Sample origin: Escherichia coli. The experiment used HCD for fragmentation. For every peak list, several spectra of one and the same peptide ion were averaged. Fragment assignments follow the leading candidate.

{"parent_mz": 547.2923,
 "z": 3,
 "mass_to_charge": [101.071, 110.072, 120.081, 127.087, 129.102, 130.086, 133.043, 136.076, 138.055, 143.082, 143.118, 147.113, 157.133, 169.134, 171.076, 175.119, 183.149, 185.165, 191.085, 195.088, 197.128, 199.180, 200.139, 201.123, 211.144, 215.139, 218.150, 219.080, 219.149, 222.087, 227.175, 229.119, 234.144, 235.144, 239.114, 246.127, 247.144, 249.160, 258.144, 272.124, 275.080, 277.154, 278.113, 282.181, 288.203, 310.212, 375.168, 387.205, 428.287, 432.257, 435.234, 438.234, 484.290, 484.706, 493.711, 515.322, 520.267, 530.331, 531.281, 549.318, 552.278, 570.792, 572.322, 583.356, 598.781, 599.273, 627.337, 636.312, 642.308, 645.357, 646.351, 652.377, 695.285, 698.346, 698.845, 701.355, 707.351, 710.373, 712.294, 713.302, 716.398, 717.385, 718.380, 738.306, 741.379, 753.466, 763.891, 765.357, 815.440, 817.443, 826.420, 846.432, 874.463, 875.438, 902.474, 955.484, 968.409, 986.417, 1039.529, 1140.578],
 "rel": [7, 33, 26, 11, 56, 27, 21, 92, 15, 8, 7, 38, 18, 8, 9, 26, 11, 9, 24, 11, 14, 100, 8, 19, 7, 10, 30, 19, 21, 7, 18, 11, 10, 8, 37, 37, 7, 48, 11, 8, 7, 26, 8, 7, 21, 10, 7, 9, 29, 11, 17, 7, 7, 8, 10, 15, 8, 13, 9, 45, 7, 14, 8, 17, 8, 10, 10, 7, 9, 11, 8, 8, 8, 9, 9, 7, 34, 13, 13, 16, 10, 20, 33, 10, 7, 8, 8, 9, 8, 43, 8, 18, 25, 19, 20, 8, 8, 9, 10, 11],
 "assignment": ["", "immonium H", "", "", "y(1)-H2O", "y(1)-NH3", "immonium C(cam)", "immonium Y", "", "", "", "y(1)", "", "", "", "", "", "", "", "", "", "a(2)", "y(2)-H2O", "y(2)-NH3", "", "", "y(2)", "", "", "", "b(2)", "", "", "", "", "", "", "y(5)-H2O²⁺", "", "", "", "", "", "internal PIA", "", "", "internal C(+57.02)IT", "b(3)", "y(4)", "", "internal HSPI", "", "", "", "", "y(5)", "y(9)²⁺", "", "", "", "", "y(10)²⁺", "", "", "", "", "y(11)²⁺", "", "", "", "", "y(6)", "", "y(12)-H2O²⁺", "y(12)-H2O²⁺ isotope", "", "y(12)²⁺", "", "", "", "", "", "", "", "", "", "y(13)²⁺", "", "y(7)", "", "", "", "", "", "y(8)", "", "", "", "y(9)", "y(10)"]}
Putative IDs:
1. IIC(+57.02)ITHSYHSPIAK	very high
Intensity explained: 43%
Bonds covered: 12 of 13
Organism: Escherichia coli
Residues the ladder does not order: P11-I12